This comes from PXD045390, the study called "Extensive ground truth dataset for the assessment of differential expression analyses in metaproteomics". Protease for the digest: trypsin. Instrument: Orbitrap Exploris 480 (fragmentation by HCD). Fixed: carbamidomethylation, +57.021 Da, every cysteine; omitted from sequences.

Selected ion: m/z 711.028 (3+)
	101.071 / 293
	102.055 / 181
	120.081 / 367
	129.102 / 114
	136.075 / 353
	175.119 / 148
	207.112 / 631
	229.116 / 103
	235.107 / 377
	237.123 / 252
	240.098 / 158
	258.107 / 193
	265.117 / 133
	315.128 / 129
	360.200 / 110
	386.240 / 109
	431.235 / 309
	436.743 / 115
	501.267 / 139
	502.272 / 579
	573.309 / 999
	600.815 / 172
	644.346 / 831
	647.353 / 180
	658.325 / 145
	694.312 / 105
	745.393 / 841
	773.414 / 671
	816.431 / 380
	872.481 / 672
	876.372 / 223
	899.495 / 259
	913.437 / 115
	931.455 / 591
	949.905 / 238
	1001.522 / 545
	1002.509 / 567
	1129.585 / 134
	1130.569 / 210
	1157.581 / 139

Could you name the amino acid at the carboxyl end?
R, arginine.

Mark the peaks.
y6 = 573.31 | y8 = 745.39 | y7 = 644.35 | b9 = 872.48 | b8 = 773.41 | y10 = 931.46 | y5 = 502.27 | b10 = 1001.52 | y9 = 816.43 | y4 = 431.24 | Imm-Q = 101.07 | EQ internal = 258.11 | Imm-E = 102.06 | b12++ = 600.82 | EQ-H2O internal = 240.10 | y1 = 175.12 | b13++ = 658.33 | b10++ = 501.27 | b11 = 1129.59 | QAD internal = 315.13 | b9++ = 436.74 | y10-H2O = 913.44 | y3 = 360.20 | b4 = 386.24 | VE internal = 229.12

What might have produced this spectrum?
* KGTVSTAQVEQADATAAAANAR	99%

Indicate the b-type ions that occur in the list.
b4, b8, b9, b10, b11, b12 and b13.